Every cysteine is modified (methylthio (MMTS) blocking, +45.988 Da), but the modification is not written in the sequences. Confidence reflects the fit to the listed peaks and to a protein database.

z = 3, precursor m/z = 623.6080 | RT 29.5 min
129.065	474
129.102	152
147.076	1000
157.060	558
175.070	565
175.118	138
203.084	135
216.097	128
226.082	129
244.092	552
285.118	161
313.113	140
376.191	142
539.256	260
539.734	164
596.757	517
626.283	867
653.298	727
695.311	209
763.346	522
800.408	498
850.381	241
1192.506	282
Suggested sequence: SSSSNTLNNNSHSYSNR
Confidence: firm, 99%
Precursor mass error: -1.2 ppm | Explained intensity: 80% | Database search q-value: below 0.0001 | Precursor neutral mass: 1867.802 Da
Annotation: y1 at 175.118, y3 at 376.191, y4 at 539.256, y5 at 626.283, y6 at 763.346, y7 at 850.381, y9++ at 539.734, y10 at 1192.506, y10++ at 596.757, y11++ at 653.298, b2 at 175.070, y12-NH3++ at 695.311, b2-H2O at 157.060, b3-H2O at 244.092, a2 at 147.076, internal-NT at 216.097

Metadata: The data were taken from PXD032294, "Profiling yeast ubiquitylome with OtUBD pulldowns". The sample material stems from Saccharomyces cerevisiae. Recorded for this sample: material: whole cell lysate, affinity pulldown eluate; medium: YPD; time: mid-exponential phase. Proteolysis was carried out with trypsin. Instrument used: Q Exactive.